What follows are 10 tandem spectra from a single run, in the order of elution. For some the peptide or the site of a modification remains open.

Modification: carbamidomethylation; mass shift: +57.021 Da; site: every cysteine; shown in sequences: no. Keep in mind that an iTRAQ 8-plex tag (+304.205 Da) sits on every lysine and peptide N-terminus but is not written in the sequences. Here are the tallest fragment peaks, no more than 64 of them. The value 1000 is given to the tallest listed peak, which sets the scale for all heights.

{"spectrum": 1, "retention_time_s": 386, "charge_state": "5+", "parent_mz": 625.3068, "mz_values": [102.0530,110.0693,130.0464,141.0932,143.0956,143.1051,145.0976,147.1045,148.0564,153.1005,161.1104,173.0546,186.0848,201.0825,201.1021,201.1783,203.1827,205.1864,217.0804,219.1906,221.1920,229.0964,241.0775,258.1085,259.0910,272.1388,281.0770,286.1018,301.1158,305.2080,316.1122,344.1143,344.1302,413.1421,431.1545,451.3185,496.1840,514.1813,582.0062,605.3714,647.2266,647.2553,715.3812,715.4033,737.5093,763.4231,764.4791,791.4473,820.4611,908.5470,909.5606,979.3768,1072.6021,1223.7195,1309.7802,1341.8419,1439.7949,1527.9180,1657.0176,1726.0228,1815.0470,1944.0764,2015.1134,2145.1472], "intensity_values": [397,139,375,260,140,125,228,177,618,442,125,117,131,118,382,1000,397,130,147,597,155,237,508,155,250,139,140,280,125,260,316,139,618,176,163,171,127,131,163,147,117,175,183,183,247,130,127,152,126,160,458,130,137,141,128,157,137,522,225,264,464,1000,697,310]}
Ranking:
1. KGDKADESAEAEPMDSTN[Deamidated]GQE, probability 0.75
Ion assignments: {"258.1085": "y2-H2O", "259.0910": "y2-NH3", "301.1158": "int(N[Deamidated]GQ)", "316.1122": "y3-NH3", "582.0062": "b8+++", "715.3812": "b12+++", "737.5093": "b1", "764.4791": "b6++", "820.4611": "b7-NH3++", "909.5606": "b3", "979.3768": "y9", "1072.6021": "b12++", "1341.8419": "b4", "1527.9180": "b6", "1726.0228": "b8-H2O", "1815.0470": "b9", "1944.0764": "b10", "2015.1134": "b11"}

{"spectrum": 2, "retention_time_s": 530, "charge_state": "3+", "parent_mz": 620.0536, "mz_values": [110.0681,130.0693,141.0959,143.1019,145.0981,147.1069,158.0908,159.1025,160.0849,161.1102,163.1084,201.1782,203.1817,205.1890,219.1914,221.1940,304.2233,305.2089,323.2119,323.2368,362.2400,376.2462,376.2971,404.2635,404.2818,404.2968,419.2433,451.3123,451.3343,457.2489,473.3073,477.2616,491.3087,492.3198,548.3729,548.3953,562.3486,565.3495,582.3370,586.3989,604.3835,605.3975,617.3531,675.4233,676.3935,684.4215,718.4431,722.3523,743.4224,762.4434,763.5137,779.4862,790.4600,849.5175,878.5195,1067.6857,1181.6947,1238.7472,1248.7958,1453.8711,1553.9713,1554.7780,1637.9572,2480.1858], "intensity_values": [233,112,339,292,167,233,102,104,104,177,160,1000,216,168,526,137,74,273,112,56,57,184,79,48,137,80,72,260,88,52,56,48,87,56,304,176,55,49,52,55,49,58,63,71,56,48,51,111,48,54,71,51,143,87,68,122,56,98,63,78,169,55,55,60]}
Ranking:
1. VSLADSKPK selected as M+1, probability 0.99
Modifications: only the fixed ones | Elemental formula: C62[13C]21H145N20[15N]3O23
Ion assignments: {"305.2089": "intact tag", "404.2818": "b1", "451.3123": "y1", "473.3073": "b2-H2O", "491.3087": "b2", "548.3729": "y2", "604.3835": "b3", "675.4233": "b4", "718.4431": "y8-H2O++", "790.4600": "b5", "1067.6857": "y4", "1453.8711": "y8"}

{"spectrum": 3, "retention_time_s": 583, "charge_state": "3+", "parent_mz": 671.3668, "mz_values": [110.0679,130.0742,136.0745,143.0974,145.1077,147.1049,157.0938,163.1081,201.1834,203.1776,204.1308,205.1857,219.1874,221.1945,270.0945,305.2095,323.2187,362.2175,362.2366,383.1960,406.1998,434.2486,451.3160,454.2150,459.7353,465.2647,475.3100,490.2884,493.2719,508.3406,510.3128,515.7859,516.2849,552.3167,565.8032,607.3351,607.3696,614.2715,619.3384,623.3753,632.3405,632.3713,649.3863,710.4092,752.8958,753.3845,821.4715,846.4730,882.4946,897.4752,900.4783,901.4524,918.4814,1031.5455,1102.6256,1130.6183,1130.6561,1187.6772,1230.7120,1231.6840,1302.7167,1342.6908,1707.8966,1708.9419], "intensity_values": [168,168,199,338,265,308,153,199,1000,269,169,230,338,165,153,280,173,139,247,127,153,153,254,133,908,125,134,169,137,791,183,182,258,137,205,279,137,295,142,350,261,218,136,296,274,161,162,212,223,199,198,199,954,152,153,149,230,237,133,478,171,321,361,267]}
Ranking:
1. GMRPGDIVTASN[Deamidated]GK, probability 0.99
Modifications: deamidation on N12 | Elemental formula: C71[13C]14H146N24[15N]2O27S
Ion assignments: {"362.2366": "b1", "383.1960": "int(PGDI)", "451.3160": "y1", "459.7353": "b6++", "493.2719": "b2", "508.3406": "y2", "516.2849": "b7++", "607.3351": "b9-H2O++", "623.3753": "y3", "632.3405": "b3-NH3", "649.3863": "b3", "710.4092": "y4", "752.8958": "b12++", "882.4946": "y6", "900.4783": "b6-H2O", "901.4524": "b6-NH3", "918.4814": "b6", "1031.5455": "b7", "1130.6183": "b8", "1231.6840": "b9", "1302.7167": "b10"}

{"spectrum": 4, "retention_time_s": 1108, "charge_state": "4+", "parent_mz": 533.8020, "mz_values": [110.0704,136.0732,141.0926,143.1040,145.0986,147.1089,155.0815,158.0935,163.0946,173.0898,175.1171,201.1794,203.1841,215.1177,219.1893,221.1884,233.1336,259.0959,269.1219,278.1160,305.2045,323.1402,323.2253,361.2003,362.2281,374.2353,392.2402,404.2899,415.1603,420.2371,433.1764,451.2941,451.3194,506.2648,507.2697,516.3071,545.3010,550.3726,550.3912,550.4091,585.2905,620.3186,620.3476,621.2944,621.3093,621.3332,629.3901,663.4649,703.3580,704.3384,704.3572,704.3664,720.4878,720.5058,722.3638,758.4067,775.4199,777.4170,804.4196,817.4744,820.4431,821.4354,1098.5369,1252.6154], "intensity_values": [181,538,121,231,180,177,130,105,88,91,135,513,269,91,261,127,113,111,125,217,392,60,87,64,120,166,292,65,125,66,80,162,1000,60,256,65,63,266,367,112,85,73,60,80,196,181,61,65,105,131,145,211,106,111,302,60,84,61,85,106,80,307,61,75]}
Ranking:
1. SN[Deamidated]NTVYNATAAGIVK, probability 0.90
2. SNN[Deamidated]TVYNATAAGIVK, probability 0.05
These differ only in where the modification sits.
Modifications: deamidation on N2 | Elemental formula: C79[13C]14H154N24[15N]2O30
Ion assignments for the first candidate: {"136.0732": "Y immonium", "392.2402": "b1", "451.3194": "y1", "507.2697": "b2", "550.3912": "y2", "621.3093": "b3", "663.4649": "y3", "704.3572": "b4-H2O", "720.4878": "y4", "722.3638": "b4", "804.4196": "b5-NH3", "821.4354": "b5", "1098.5369": "b7", "1252.6154": "b9-H2O"}

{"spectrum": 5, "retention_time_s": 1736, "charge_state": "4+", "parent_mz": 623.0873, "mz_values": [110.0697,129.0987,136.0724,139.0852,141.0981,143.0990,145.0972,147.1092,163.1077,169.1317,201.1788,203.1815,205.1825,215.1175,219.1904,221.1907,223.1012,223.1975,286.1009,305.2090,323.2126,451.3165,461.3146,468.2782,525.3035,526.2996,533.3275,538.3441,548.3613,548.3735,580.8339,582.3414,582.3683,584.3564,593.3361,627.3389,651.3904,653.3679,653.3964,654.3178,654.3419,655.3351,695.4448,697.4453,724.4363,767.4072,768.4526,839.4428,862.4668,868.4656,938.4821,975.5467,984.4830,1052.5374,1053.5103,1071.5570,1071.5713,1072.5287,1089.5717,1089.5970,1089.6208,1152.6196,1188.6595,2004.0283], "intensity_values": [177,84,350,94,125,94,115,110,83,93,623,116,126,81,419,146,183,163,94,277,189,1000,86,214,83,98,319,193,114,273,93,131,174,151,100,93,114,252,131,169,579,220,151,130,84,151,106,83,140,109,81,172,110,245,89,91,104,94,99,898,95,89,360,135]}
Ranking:
1. RN[Deamidated]GQTLNVLVSYDAN[Deamidated]SK, probability 0.85
2. RNGQ[Deamidated]TLNVLVSYDAN[Deamidated]SK, probability 0.05
These differ only in where the modification sits.
Modifications: deamidation on N2 and deamidation on N15 | Elemental formula: C93[13C]14H177N29[15N]2O36
Ion assignments for the first candidate: {"305.2090": "intact tag", "451.3165": "y1", "461.3146": "b1", "538.3441": "y2", "651.3904": "b9++", "653.3679": "y3", "839.4428": "y5", "862.4668": "b5", "975.5467": "b6", "984.4830": "y6-H2O", "1071.5713": "b7-H2O", "1072.5287": "y7-NH3", "1089.5970": "b7", "1188.6595": "b8"}

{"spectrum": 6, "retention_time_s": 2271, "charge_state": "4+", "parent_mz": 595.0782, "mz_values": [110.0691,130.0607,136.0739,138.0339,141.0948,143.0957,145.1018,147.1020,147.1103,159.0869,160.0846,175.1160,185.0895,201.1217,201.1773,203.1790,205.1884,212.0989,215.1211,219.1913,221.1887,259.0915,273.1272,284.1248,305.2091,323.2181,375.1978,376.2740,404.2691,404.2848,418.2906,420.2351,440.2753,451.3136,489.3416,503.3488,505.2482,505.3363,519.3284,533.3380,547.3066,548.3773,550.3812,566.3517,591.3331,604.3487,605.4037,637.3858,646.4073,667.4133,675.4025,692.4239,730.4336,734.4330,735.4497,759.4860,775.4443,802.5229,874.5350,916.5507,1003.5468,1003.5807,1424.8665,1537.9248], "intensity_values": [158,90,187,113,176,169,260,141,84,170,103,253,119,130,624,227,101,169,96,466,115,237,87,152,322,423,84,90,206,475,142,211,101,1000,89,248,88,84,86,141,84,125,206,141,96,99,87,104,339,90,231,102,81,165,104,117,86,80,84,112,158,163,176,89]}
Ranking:
1. LEGAIQIPDAEELSGPK selected as M+2, probability 0.90
2. LEGAIQ[Deamidated]IPDAEELSGPK selected as M+1, probability 0.05
The extra dalton could be deamidation or an isotope peak.
Modifications: only the fixed ones | Elemental formula: C91[13C]14H175N25[15N]2O34
Ion assignments for the first candidate: {"418.2906": "b1", "451.3136": "y1", "548.3773": "y2", "604.3487": "b3", "605.4037": "y3", "675.4025": "b4", "692.4239": "y4", "916.5507": "b6"}

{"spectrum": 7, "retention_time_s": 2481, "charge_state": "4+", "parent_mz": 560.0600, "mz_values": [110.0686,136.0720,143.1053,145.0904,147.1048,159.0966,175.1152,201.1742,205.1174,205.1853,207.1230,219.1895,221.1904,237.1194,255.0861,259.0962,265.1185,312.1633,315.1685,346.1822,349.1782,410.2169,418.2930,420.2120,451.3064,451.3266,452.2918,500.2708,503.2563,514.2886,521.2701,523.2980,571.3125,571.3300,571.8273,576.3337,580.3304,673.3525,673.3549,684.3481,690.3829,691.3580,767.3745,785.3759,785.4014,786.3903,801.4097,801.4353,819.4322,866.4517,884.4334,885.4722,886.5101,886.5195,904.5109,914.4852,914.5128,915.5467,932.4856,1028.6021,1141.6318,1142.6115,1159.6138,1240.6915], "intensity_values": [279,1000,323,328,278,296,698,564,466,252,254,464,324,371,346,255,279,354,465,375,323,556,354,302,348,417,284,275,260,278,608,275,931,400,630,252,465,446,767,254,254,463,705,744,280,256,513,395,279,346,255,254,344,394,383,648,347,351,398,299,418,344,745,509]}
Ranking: no reliable match

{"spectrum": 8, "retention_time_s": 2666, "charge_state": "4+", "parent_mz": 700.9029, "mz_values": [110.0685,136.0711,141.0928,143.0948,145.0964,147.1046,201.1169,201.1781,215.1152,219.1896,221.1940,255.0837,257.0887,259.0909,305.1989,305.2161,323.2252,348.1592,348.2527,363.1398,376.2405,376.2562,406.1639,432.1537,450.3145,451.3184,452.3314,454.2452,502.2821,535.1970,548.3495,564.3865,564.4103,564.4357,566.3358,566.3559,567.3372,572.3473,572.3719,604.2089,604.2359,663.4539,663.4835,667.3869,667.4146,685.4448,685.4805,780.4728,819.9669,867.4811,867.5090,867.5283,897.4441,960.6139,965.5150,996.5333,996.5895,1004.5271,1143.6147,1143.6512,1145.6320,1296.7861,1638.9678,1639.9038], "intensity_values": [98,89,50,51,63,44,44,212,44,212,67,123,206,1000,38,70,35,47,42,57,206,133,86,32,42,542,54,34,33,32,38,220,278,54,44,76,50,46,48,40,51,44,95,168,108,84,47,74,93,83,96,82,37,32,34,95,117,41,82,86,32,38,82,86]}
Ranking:
1. APVLFQGIGHSLNPSNSLVLK selected as M+1, probability 0.40
2. APVLFQGIGHSLNPSN[Deamidated]SLVLK, probability 0.20
3. APVLFQGIGHSLN[Deamidated]PSNSLVLK, probability 0.10
4. APVLFQ[Deamidated]GIGHSLNPSNSLVLK, probability 0.10
Ion assignments for the first candidate: {"110.0685": "H immonium", "348.2527": "a1", "376.2562": "b1", "451.3184": "y1", "564.4103": "y2", "572.3473": "y8-H2O++", "572.3719": "b3", "663.4835": "y3", "685.4448": "b4", "819.9669": "b13++", "960.6139": "y6-NH3"}

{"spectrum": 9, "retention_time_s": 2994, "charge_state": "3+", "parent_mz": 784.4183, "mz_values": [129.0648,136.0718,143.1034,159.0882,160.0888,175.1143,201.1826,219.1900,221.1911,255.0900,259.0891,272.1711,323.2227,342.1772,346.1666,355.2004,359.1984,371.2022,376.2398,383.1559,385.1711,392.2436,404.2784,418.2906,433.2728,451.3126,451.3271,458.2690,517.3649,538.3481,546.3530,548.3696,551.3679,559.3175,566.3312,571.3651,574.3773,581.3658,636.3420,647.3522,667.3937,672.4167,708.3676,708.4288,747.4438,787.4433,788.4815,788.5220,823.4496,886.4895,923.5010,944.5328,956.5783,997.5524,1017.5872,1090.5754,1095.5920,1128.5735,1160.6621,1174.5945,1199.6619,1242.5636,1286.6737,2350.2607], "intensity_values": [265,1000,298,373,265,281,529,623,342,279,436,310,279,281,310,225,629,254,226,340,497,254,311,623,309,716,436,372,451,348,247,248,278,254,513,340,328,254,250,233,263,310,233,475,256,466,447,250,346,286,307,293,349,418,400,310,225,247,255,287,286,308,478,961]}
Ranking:
1. LVGVDYLSAAAYDHLVPSR selected as M+1, probability 0.99
Modifications: only the fixed ones | Elemental formula: C100[13C]7H168N27[15N]O31
Ion assignments: {"342.1772": "y3-NH3", "359.1984": "y3", "418.2906": "b1", "458.2690": "y4", "517.3649": "b2", "571.3651": "y5", "574.3773": "b3", "708.4288": "y6", "788.4815": "b5", "823.4496": "y7", "1128.5735": "y10", "1286.6737": "y12", "2350.2607": "p"}

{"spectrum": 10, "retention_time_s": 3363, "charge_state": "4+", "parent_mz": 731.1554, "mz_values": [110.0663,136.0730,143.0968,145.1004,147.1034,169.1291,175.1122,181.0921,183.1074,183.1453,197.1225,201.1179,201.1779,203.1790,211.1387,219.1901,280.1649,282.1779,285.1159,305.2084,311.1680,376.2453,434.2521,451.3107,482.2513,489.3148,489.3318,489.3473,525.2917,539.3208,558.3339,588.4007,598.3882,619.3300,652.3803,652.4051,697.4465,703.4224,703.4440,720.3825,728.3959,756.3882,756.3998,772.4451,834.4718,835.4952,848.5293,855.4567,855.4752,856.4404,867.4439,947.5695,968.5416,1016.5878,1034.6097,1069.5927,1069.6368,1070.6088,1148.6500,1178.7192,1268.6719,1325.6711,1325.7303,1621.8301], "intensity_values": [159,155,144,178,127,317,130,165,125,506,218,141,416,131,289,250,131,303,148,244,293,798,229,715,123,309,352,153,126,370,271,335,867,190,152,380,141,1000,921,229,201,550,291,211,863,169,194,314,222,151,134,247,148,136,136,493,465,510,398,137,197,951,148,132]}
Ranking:
1. EAGGHVIGQDGLISLVPTVVDLVGNR selected as M+2, probability 0.80
2. EAGGHVIGQ[Deamidated]DGLISLVPTVVDLVGNR selected as M+1, probability 0.05
The extra dalton could be deamidation or an isotope peak.
Ion assignments for the first candidate: {"434.2521": "b1", "558.3339": "y5", "619.3300": "b4", "728.3959": "a5", "756.3998": "b5", "855.4567": "b6", "968.5416": "b7", "1069.5927": "y10", "1325.6711": "b11", "1621.8301": "b14-NH3"}

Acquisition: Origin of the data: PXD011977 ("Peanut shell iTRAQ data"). Sample species: Arachis hypogaea. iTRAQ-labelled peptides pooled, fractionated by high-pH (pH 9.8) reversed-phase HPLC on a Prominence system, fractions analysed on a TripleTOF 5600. Sample details: run type: fraction series; material: shell; extract: high-pH reversed-phase peptide fraction; itraq channels: mixed treatment conditions. enzyme=trypsin. MS instrument: TripleTOF 5600.